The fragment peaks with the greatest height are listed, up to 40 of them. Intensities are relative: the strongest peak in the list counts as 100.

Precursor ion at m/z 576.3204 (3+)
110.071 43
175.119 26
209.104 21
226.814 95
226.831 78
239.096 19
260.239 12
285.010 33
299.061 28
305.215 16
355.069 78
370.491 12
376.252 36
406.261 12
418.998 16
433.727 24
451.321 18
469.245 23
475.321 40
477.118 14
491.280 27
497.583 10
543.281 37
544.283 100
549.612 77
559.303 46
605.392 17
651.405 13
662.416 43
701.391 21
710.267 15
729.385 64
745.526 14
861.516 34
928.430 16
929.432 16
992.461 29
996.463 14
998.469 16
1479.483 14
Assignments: 451.32 y1; 605.39 y3; 662.42 y4; 861.52 y6; 376.25 b1; 491.28 b2; 729.39 b4; 433.73 b5(2+); 469.25 b6(2+); 701.39 a4; 110.07 imm H; 305.22 tag ion
Match: [TMTpro]-ADTHHAQGPGK[TMTpro] - very strong, 99%
PTMs: a TMTpro tag on the N-terminus and a TMTpro tag on K11; Mass error: -0.8 ppm; Share of listed intensity explained: 29%; Cleavages seen: 8 of 10; Precursor neutral mass: 1725.939 Da; Order not shown by the fragments: T3-H4, P9-G10

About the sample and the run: The proteins had been digested by trypsin. Instrument of acquisition: Orbitrap Fusion Lumos.